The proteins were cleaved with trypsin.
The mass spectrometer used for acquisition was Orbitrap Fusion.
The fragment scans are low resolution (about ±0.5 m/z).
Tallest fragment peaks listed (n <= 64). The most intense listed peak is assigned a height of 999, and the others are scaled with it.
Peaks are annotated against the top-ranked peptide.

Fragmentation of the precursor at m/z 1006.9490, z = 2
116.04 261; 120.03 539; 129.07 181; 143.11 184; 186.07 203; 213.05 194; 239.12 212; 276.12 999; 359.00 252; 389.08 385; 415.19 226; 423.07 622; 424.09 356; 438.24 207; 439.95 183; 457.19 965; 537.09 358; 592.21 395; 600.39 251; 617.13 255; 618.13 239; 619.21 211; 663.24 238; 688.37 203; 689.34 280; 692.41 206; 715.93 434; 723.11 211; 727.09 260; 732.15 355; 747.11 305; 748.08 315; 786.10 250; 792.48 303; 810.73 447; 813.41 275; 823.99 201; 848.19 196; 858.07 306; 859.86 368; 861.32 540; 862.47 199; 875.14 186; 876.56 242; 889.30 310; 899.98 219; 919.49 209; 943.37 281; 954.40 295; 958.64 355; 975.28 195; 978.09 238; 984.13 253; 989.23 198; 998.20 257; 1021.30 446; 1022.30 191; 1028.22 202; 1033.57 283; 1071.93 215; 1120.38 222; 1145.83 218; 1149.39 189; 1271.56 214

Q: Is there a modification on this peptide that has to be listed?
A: Yes. Present: oxidation on M3, carbamidomethylation on C9 and carbamidomethylation on C12.

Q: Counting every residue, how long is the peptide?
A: Length: 16 residues.

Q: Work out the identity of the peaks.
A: [(457.19, "y(4)"), (617.13, "y(5) +C[Carbamidomethyl]"), (861.32, "y(7) +DE"), (1021.30, "y(8) +C[Carbamidomethyl]"), (1120.38, "y(9) +V"), (276.12, "b(2) +FQ"), (423.07, "b(3) +M[Oxidation]"), (792.48, "b(6) +IQQ"), (129.07, "y(1)-H2O"), (862.47, "y(7) M+1"), (1022.30, "y(8) M+1")]

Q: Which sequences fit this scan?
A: FQM[Oxidation]IQQTVC[Carbamidomethyl]DEC[Carbamidomethyl]PNVK, 0.99

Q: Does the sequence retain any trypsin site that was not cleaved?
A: No, none.

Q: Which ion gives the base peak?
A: m/z 276.12 represents b(2), namely the first 2 residues (FQ), charge 1+.